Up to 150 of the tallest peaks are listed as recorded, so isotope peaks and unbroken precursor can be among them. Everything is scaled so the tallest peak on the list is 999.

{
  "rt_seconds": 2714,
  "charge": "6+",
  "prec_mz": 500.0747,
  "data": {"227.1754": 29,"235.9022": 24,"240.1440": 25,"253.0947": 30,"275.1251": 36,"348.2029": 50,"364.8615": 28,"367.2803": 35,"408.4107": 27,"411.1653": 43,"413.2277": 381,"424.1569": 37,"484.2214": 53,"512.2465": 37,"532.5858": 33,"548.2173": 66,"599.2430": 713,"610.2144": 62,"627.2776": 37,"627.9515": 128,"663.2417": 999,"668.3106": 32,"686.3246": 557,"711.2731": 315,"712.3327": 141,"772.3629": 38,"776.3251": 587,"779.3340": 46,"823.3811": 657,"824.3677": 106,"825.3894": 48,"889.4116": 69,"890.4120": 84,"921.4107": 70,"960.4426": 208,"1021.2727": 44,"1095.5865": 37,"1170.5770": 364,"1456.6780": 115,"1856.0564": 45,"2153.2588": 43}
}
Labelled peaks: 413.2277 y3+ +HTR | 686.3246 y6+ +GTD | 823.3811 y7+ +H | 960.4426 y8+ +H | 1170.5770 y10+ +PI | 1456.6780 y13+ +GND | 890.4120 y16++ +ADH | 548.2173 b4+ | 663.2417 b5+ +D | 776.3251 b6+ +L | 889.4116 b7+ +L | 668.3106 y6-H2O+ | 240.1440 b2-CH4SO+ | 599.2430 b5-CH4SO+ | 712.3327 b6-CH4SO+ | 227.1754 int LL | 253.0947 int DH | 275.1251 int HH | 348.2029 int PIH | 411.1653 int HGTD | 424.1569 int DHGN
Candidates, best first:
* M[+15.9949]REDDLLIITADHGNDPIHHGTDHTR - 90%
Molecular formula: C124H195N41O44S
Calculated monoisotopic mass: 2994.4002 Da
Precursor mass error: +1.4 ppm
Share of listed intensity explained: 81%
Bonds covered: 11 of 25
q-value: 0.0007
Stretches of unproven order: M1-D4, I8-T10, A11-H13, G14-D16, P17-I18, G21-D23, H24-R26

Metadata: The sample: organism: Bacillus sp. Digestion: trypsin.